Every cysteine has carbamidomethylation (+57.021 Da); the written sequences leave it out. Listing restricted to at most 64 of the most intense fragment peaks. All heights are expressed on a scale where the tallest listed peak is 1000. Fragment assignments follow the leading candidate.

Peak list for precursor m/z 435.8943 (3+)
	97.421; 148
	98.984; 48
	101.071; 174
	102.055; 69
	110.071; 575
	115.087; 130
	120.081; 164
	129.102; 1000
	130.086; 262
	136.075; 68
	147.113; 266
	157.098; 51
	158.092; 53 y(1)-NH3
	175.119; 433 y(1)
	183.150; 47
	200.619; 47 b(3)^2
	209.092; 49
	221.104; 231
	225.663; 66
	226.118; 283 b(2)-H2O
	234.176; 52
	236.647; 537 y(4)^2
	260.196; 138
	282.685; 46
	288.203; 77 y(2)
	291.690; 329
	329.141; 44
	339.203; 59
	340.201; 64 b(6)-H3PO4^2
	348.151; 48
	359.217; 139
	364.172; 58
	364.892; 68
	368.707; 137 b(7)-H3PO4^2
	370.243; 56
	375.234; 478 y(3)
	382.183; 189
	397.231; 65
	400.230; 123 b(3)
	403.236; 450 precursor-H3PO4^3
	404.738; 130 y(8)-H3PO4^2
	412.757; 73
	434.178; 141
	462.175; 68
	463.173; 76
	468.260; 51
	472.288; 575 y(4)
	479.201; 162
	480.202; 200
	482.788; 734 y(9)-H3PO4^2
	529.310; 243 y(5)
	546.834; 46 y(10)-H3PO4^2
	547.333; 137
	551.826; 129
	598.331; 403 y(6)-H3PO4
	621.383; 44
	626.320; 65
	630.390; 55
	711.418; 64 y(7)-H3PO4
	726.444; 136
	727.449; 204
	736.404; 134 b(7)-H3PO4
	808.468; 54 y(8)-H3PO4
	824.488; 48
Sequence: DKRPLS[+79.9663]GPSIR (secure, 99%)
Cleavages seen: 6 of 10
Precursor neutral mass: 1304.661 Da
Residues the ladder does not order: D1-R3, P4-S6

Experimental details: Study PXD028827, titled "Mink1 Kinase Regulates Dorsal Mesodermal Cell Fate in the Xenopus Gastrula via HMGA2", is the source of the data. The sample was taken from Xenopus tropicalis. Sample conditions: material: whole embryo lysate, soluble fraction; genotype: mink1 crispant; treatment: Cas9 with mink1 sgRNA injection; time: stage 12. Data acquired on LTQ Orbitrap Elite.